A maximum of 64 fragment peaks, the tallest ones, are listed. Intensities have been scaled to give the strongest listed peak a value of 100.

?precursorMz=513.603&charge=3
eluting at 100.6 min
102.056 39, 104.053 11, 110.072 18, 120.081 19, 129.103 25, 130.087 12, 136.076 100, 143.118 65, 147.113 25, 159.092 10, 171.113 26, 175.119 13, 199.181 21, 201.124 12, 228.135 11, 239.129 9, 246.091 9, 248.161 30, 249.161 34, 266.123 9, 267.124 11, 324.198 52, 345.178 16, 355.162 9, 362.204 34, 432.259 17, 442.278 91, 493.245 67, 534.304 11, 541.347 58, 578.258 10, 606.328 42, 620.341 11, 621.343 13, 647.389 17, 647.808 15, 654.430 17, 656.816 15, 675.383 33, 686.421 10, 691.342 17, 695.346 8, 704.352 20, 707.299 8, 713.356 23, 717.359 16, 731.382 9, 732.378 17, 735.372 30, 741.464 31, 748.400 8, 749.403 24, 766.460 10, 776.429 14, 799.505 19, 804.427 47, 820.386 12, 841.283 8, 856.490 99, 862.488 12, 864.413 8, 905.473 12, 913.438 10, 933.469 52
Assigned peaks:
147.113,y1 +K
248.161,y2 +T
362.204,y3 +N
493.245,y4 +M
606.328,y5 +L
735.372,y6 +E
864.413,y7 +Q[+0.9840]
656.816,y10^2 +REY
713.356,y11^2 +L
675.383,b5
804.427,b6 +Q[+0.9840]
933.469,b7 +E
129.103,y1-H2O
130.087,y1-NH3
345.178,y3-NH3
717.359,y6-H2O
647.808,y10-H2O^2
704.352,y11-H2O^2
199.181,a2
647.389,a5
776.429,a6
905.473,a7
578.258,internal REYQ[+0.9840]
102.056,immonium E
104.053,immonium M
136.076,immonium Y
Ranking:
1. LLREYQ[+0.9840]ELMNTK - high, 99%
Backbone bonds with an ion: 9 of 11
From protein: Keratin, type II cytoskeletal 5 (KRT5, P13647)
Precursor neutral mass: 1537.787 Da
Order not shown by the fragments: R3-Y5

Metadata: The material is from Homo sapiens. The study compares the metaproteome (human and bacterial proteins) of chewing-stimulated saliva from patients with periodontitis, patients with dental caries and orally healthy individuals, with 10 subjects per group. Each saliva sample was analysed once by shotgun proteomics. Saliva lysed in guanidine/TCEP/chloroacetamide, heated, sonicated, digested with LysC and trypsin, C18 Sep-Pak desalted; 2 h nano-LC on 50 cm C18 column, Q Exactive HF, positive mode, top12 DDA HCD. Experimental condition: material: stimulated saliva; extract: LysC and trypsin digest; method: nano-LC C18 reversed phase, Q Exactive HF, top12 DDA HCD. Protein digestion was performed with trypsin. The fragments were produced by HCD.